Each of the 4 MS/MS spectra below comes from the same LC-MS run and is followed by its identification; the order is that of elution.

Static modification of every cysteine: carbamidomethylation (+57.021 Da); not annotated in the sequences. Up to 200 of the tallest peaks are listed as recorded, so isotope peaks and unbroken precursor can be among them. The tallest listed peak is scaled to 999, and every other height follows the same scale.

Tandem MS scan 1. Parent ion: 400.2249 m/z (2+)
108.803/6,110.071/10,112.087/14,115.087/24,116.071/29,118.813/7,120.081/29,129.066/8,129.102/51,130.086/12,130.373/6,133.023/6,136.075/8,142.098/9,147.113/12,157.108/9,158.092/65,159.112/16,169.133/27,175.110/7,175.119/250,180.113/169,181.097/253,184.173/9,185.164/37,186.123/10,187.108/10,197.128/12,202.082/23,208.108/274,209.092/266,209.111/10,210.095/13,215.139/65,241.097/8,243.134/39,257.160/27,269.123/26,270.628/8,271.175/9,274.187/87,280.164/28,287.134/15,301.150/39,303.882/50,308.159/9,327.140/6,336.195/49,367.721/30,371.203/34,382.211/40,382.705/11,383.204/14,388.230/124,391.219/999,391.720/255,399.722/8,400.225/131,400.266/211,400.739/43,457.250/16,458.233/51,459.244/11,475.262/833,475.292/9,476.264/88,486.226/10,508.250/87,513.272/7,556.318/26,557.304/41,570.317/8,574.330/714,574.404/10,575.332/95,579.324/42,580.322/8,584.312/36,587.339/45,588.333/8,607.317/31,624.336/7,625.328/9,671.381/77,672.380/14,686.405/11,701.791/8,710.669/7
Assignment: QPVSNVR - firm
Calculated mass: 798.4348 Da
Precursor error: +0.6 ppm
Peak annotations:
- imm. R-17, 112.087
- y_1-18, 157.108
- y_1-17, 158.092
- int. VS-28, 159.112
- int. PV-28, 169.133
- y_1, 175.119
- int. VS, 187.108
- int. PV, 197.128
- int. SN, 202.082
- b_2-18, 208.108
- b_2-17, 209.092
- b_2-18 isotope, 209.111
- b_2-17 isotope, 210.095
- y_2-17, 257.160
- y_2, 274.187
- int. VSN, 301.150
- b_3-17, 308.159
- y_6^2+, 336.195
- y_3-17, 371.203
- y_3, 388.230
- prec-18^2+, 391.219
- prec-18^2+ isotope, 391.720
- prec^2+, 400.225
- y_4-18, 457.250
- y_4-17, 458.233
- y_4, 475.262
- y_4 isotope, 476.264
- b_5-18, 508.250
- y_5-18, 556.318
- y_5-17, 557.304
- y_5, 574.330
- y_5 isotope, 575.332
- b_6-18, 607.317
- b_6, 625.328
- y_6, 671.381
- y_6 isotope, 672.380

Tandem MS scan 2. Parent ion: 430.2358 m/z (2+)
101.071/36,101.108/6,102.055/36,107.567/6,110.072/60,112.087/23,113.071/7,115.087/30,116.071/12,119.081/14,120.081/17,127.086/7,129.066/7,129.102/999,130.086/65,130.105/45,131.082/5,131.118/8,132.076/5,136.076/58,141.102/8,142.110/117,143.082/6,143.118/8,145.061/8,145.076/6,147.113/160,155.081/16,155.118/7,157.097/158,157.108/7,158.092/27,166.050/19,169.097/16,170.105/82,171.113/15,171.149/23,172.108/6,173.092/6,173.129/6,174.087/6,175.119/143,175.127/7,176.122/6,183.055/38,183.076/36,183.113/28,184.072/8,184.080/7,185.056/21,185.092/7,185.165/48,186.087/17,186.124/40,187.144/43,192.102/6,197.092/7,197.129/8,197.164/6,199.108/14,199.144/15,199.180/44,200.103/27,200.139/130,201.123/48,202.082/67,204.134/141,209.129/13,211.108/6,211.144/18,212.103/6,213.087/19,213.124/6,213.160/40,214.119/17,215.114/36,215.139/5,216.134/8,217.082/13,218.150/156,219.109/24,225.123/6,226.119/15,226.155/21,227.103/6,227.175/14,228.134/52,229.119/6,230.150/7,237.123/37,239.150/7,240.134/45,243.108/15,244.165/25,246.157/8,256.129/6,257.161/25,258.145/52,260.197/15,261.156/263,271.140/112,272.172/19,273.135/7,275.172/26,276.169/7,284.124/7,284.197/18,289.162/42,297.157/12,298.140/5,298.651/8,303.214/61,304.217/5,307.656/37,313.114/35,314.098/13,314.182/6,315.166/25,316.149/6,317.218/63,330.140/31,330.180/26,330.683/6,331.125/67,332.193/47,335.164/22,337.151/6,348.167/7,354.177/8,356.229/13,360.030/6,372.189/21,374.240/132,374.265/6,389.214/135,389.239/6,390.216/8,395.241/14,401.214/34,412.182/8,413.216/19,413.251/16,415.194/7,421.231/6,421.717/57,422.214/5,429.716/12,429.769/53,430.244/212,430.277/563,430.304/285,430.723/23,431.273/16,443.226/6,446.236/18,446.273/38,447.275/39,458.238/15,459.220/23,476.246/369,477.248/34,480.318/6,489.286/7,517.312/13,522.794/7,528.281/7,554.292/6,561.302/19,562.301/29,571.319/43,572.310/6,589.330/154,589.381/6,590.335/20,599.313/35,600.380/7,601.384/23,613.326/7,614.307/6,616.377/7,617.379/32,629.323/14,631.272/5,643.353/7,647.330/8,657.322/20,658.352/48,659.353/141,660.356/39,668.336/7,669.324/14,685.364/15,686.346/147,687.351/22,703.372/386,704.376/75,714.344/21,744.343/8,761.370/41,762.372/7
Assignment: GVNLSGGQK - firm
Calculated mass: 858.4559 Da
Precursor error: +1.3 ppm
Peak annotations:
- imm. Q, 101.071
- imm. K, 101.108
- a_2, 129.102
- y_1-17, 130.086
- a_2 isotope, 130.105
- int. SG, 145.061
- y_1, 147.113
- b_2, 157.097
- int. GQ-28, 158.092
- int. LS-28, 173.129
- int. LS-18, 183.113
- int. SGG-18, 184.072
- int. GQ, 186.087
- int. VN-28, 186.124
- int. NL-28, 200.139
- int. LS, 201.123
- int. SGG, 202.082
- int. VN, 214.119
- int. NL, 228.134
- int. GGQ, 243.108
- y_2-18, 257.161
- y_2-17, 258.145
- b_3, 271.140
- y_2, 275.172
- y_3-18, 314.182
- y_3-17, 315.166
- int. SGGQ, 330.140
- y_3, 332.193
- y_4-17, 372.189
- y_4, 389.214
- y_4 isotope, 390.216
- prec-18^2+, 421.231
- prec-17^2+, 421.717
- prec-17^2+ isotope, 422.214
- y_5-18, 458.238
- y_5-17, 459.220
- y_5, 476.246
- y_5 isotope, 477.248
- b_6, 528.281
- y_6-18, 571.319
- y_6, 589.330
- y_6 isotope, 590.335
- y_7-18, 685.364
- y_7-17, 686.346
- y_7-17 isotope, 687.351
- y_7, 703.372
- y_7 isotope, 704.376

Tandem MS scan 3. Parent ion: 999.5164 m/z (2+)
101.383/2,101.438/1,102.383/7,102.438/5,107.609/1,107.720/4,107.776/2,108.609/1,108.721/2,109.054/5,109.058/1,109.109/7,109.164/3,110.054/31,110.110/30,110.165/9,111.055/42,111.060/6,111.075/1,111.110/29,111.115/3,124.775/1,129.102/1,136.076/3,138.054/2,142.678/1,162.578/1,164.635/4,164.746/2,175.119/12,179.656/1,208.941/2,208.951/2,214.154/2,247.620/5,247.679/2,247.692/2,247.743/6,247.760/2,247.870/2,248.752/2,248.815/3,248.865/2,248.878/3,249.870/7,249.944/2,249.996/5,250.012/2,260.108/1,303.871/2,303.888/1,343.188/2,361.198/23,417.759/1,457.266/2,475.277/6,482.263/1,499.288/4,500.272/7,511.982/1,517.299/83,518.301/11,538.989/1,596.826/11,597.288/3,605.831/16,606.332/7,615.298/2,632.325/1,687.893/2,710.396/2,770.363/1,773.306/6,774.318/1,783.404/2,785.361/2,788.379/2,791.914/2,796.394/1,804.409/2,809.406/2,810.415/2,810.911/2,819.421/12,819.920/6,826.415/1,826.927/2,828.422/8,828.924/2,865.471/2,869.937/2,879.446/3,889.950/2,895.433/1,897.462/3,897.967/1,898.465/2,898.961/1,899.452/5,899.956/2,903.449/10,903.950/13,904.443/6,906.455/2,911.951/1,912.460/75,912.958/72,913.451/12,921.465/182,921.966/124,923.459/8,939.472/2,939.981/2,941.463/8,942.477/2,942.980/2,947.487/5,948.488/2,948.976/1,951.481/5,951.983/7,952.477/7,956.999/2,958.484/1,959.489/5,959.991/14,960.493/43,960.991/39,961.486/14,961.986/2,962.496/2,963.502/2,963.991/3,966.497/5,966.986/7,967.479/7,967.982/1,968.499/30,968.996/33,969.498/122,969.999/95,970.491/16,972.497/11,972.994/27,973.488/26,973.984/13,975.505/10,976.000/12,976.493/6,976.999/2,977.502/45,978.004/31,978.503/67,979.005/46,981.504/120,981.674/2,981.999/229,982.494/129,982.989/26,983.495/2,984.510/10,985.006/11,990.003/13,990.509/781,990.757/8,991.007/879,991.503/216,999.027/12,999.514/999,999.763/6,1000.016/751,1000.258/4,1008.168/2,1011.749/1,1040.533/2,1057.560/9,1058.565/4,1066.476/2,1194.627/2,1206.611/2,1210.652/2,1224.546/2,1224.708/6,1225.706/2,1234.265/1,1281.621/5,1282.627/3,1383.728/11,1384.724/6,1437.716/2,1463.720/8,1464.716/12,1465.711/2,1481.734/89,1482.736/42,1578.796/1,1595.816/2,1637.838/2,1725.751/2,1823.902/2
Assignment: QLSSGVSEIRHTADRWR - good
Calculated mass: 1997.0191 Da
Precursor error: -0.4 ppm
Peak annotations:
- y_1, 175.119
- a_2, 214.154
- y_2-18, 343.188
- y_2, 361.198
- y_3-18, 499.288
- y_3-17, 500.272
- y_3, 517.299
- y_3 isotope, 518.301
- y_9-18^2+, 596.826
- y_9^2+, 605.831
- y_9^2+ isotope, 606.332
- y_4-17, 615.298
- y_4, 632.325
- b_8-18, 770.363
- y_13-17^2+, 783.404
- b_8, 788.379
- y_13^2+, 791.914
- y_6, 804.409
- b_15-18^2+, 810.415
- b_15-18^2+ isotope, 810.911
- b_15^2+, 819.421
- b_15^2+ isotope, 819.920
- y_14-18^2+, 826.415
- y_15-18^2+, 869.937
- b_16-18^2+, 903.449
- b_16-17^2+, 903.950
- b_16-17^2+ isotope, 904.443
- b_16^2+, 912.460
- b_16^2+ isotope, 912.958
- y_7-18, 923.459
- y_7, 941.463
- prec-18^2+, 990.509
- prec-18^2+ isotope, 991.007
- prec-18^2+ 2nd isotope, 991.503
- prec^2+, 999.514
- prec^2+ isotope, 1000.016
- b_10-17, 1040.533
- b_10, 1057.560
- b_10 isotope, 1058.565
- b_11, 1194.627
- y_9, 1210.652
- b_14-18, 1463.720
- b_14-17, 1464.716
- b_14-17 isotope, 1465.711
- b_14, 1481.734
- b_14 isotope, 1482.736
- b_15, 1637.838
- b_16, 1823.902

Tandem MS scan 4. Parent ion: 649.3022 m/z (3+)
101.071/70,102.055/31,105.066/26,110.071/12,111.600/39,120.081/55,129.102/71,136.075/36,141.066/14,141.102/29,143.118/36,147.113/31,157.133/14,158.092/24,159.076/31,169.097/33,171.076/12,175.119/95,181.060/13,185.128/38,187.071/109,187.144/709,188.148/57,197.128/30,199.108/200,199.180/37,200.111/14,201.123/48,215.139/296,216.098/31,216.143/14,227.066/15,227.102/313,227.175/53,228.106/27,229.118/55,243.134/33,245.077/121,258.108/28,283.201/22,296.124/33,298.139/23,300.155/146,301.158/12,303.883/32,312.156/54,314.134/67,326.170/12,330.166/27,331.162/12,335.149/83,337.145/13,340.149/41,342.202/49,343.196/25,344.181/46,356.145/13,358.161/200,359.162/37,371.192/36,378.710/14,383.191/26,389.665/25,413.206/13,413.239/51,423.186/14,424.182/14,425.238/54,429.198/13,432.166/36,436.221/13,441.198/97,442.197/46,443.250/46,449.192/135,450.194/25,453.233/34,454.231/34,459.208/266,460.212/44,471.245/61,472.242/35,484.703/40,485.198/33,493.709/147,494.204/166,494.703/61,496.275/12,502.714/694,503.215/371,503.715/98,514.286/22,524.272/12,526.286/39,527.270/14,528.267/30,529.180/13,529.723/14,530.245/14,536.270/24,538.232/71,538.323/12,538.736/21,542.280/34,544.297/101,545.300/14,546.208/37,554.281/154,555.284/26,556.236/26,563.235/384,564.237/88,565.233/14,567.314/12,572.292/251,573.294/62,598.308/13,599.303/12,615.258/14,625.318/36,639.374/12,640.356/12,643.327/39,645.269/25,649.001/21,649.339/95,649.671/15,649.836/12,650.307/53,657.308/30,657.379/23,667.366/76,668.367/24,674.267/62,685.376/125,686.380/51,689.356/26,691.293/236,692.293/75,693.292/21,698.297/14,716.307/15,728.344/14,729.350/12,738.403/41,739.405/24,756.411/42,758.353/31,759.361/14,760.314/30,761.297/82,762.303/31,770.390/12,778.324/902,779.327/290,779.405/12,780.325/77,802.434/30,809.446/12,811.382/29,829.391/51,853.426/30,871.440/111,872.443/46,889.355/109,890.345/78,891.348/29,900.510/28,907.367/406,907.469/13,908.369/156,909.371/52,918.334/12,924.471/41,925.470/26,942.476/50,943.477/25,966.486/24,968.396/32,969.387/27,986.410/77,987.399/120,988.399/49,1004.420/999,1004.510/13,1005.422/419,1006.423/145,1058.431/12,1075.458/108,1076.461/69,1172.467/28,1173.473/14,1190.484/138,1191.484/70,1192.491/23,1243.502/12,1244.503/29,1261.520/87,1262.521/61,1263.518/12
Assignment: TLEDILADAPESQNNCR - firm
Calculated mass: 1944.8847 Da
Precursor error: +0.0 ppm
Peak annotations:
- imm. Q, 101.071
- imm. E, 102.055
- int. AP-28, 141.102
- int. LA-28, 157.133
- y_1-17, 158.092
- int. AD-28, 159.076
- int. AP, 169.097
- y_1, 175.119
- int. LA, 185.128
- int. AD, 187.071
- a_2, 187.144
- a_2 isotope, 188.148
- b_2-18, 197.128
- int. PE-28, 199.108
- int. IL-28, 199.180
- int. PE-28 isotope, 200.111
- int. DI-28, 201.123
- b_2, 215.139
- int. SQ, 216.098
- b_2 isotope, 216.143
- int. ED-18, 227.066
- int. PE, 227.102
- int. IL, 227.175
- int. PE isotope, 228.106
- int. DI, 229.118
- int. LE, 243.134
- int. ED, 245.077
- int. ADA, 258.108
- int. PES-18, 296.124
- int. APE, 298.139
- int. LAD, 300.155
- int. LAD isotope, 301.158
- int. PES, 314.134
- b_3-18, 326.170
- y_2, 335.149
- int. LED-18, 340.149
- int. DIL, 342.202
- b_3, 344.181
- int. LED, 358.161
- int. LED isotope, 359.162
- int. LADA, 371.192
- y_6^2+, 389.665
- int. DILA, 413.239
- y_3-17, 432.166
- b_4-18, 441.198
- b_4-18 isotope, 442.197
- y_3, 449.192
- y_3 isotope, 450.194
- b_4, 459.208
- b_4 isotope, 460.212
- int. LEDI, 471.245
- y_8-18^2+, 493.709
- y_8-17^2+, 494.204
- y_8-17^2+ isotope, 494.703
- y_8^2+, 502.714
- y_8^2+ isotope, 503.215
- y_8^2+ 2nd isotope, 503.715
- y_9-17^2+, 529.723
- y_9^2+, 538.232
- y_9^2+ isotope, 538.736
- a_5, 544.297
- a_5 isotope, 545.300
- y_4-17, 546.208
- b_5-18, 554.281
- b_5-18 isotope, 555.284
- int. PESQN, 556.236
- y_4, 563.235
- y_4 isotope, 564.237
- b_5, 572.292
- b_5 isotope, 573.294
- a_6, 657.379
- b_6-18, 667.366
- b_6-18 isotope, 668.367
- y_5-17, 674.267
- b_6, 685.376
- b_6 isotope, 686.380
- y_5, 691.293
- y_5 isotope, 692.293
- y_5 2nd isotope, 693.292
- b_7-18, 738.403
- b_7-18 isotope, 739.405
- b_7, 756.411
- y_6-18, 760.314
- y_6-17, 761.297
- y_6-17 isotope, 762.303
- y_6, 778.324
- y_6 isotope, 779.327
- y_6 2nd isotope, 780.325
- b_8-18, 853.426
- b_8, 871.440
- b_8 isotope, 872.443
- y_7-18, 889.355
- y_7-17, 890.345
- y_7-17 isotope, 891.348
- y_7, 907.367
- y_7 isotope, 908.369
- y_7 2nd isotope, 909.371
- b_9-18, 924.471
- b_9-18 isotope, 925.470
- b_9, 942.476
- b_9 isotope, 943.477
- y_8-18, 986.410
- y_8-17, 987.399
- y_8-17 isotope, 988.399
- y_8, 1004.420
- y_8 isotope, 1005.422
- y_8 2nd isotope, 1006.423
- y_9-17, 1058.431
- y_9, 1075.458
- y_9 isotope, 1076.461
- y_10-18, 1172.467
- y_10-18 isotope, 1173.473
- y_10, 1190.484
- y_10 isotope, 1191.484
- y_10 2nd isotope, 1192.491
- y_11-18, 1243.502
- y_11-17, 1244.503
- y_11, 1261.520
- y_11 isotope, 1262.521
- y_11 2nd isotope, 1263.518

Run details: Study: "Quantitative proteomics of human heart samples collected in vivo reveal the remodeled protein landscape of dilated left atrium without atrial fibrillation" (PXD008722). Sample organism: Homo sapiens. Experimental condition: material: right atrium biopsy; clinical group: mitral valve regurgitation; fraction: 8. Proteins were cut into peptides with trypsin. How were the spectra acquired? On Q Exactive, using HCD.